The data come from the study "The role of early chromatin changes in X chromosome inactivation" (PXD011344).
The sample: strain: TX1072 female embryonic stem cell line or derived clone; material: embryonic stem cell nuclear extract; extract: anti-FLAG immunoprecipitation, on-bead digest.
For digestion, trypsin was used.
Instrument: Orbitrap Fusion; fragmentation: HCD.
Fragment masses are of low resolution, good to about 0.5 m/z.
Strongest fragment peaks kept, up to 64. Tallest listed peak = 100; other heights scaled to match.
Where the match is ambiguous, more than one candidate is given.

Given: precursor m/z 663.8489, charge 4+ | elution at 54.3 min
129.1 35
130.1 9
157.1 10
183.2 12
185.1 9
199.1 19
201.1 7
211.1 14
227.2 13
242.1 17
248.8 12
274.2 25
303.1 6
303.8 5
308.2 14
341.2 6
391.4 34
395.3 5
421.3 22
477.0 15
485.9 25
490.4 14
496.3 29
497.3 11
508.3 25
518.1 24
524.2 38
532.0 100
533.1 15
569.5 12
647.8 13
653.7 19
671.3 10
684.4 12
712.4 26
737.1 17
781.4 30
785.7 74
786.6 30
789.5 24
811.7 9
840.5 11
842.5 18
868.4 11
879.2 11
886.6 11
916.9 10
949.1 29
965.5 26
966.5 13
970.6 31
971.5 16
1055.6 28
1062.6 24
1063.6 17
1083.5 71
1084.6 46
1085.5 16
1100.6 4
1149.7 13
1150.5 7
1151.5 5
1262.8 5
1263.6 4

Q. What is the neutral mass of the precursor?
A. Mass (neutral) 2651.366 Da, computed as (m/z − 1.00728) × 4.

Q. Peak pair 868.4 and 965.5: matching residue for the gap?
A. The residue matching the gap of 97.1 is proline (P), residue mass 97.1.

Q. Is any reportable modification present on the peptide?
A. None to report.

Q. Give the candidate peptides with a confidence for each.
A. QDLRAEEQLPPLLSPPSPSTPHSR
Confidence: 0.99

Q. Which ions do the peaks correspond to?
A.
y4: 496.3
y4++: 248.8
y6: 684.4
y7: 781.4
y7++: 391.4
y8: 868.4
y9: 965.5
y10: 1062.6
y10++: 532.0
y11: 1149.7
y14++: 737.1
y15++: 785.7
y15+++: 524.2
b7: 842.5
b9: 1083.5
y1-H2O: 157.1
b2-NH3: 227.2
a9: 1055.6
y18++ or b8: 970.6
y4 isotope: 497.3
y9 isotope: 966.5
y10 isotope: 1063.6
b9 isotope: 1084.6
y11 isotope: 1150.5

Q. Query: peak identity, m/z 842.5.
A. Peak m/z 842.5 -> b7: the first 7 residues (QDLRAEE), charge 1+.

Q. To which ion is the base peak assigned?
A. Peak m/z 532.0 -> y10++: the last 10 residues (PPSPSTPHSR), charge 2+.

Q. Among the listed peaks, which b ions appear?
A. b7 and b9.

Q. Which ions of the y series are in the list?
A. y4, y6, y7, y8, y9, y10, y11, y14 and y15.